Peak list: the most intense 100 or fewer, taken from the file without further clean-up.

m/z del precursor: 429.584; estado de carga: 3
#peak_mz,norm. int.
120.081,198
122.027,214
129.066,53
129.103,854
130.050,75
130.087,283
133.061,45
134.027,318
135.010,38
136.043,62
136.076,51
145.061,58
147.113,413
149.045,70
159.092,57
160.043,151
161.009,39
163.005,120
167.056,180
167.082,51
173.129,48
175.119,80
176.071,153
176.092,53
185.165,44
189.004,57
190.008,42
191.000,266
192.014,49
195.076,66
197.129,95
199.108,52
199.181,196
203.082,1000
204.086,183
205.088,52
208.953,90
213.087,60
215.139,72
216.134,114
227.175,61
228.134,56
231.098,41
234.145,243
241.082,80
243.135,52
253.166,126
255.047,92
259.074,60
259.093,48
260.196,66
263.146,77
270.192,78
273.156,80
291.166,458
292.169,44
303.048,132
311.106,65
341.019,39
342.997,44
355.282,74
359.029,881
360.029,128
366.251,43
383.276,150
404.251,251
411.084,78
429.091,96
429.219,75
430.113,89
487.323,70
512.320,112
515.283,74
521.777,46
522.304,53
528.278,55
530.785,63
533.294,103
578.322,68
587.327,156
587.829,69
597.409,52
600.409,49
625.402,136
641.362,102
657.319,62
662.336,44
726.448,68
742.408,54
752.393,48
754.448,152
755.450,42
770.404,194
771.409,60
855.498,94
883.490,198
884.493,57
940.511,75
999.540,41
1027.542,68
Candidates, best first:
#1 LLRIEEELGSK	high
PTMs: none
Matched intensity: 39%
Bonds covered: 9 of 10
Taxon: Homo sapiens
Termini: one end was not made by the enzyme
Residues whose order the peaks leave open: I4-E5
Annotated peaks:
ion	m/z
y1-H2O	129.103
y1-NH3	130.087
y1	147.113
a2	199.181
y2-H2O	216.134
b2	227.175
y2	234.145
y3-H2O	273.156
y3	291.166
y3 13C	292.169
a3	355.282
b3-NH3	366.251
b3	383.276
y4	404.251
internal-LRIE	512.320
y5-H2O	515.283
y9-H2O²⁺	521.777
internal-RIEE	528.278
y9²⁺	530.785
y5	533.294
y10-H2O²⁺	578.322
y10²⁺	587.327
y10²⁺ 13C	587.829
a5	597.409
b5	625.402
y6	662.336
a6	726.448
b6	754.448
b6 13C	755.450
a7	855.498
b7	883.490
b7 13C	884.493

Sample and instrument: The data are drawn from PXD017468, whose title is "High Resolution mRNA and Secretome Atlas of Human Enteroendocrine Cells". Taxonomy: Homo sapiens. Recorded for this sample: material: organoid conditioned medium; treatment: forskolin; dose: 10 µM; time: 24 h secretion after 5 days differentiation; extract: 10 kDa filtrate, endogenous peptides. Protein cleavage by trypsin. For these measurements the instrument was Q Exactive HF and fragmentation was done by HCD.